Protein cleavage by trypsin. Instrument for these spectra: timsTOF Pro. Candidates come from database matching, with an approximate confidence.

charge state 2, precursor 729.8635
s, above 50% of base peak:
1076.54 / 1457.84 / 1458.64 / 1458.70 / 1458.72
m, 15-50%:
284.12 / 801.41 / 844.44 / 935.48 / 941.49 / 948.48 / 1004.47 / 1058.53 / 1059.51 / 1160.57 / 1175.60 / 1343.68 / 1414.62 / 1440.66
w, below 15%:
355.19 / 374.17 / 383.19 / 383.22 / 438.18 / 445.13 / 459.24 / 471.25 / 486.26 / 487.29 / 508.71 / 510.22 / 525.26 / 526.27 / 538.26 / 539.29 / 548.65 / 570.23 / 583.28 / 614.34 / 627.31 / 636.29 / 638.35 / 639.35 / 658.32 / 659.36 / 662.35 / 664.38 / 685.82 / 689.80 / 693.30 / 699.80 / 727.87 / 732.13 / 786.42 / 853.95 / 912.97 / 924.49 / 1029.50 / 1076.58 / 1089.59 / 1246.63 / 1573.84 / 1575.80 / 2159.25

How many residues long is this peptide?
A total of 12 residues.

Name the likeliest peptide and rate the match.
DPAVQFYLNTYK (prob. 99%)

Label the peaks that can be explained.
b3: 284.12
a4: 355.19
b4: 383.19
y4: 525.26
internal VQFY: 538.26
y5: 638.35
b6: 658.32
y6: 801.41
y7: 948.48
y8-H2O: 1058.53
y8-NH3: 1059.51
y8: 1076.54
y9: 1175.60
y10: 1246.63
y11: 1343.68
prec: 1458.72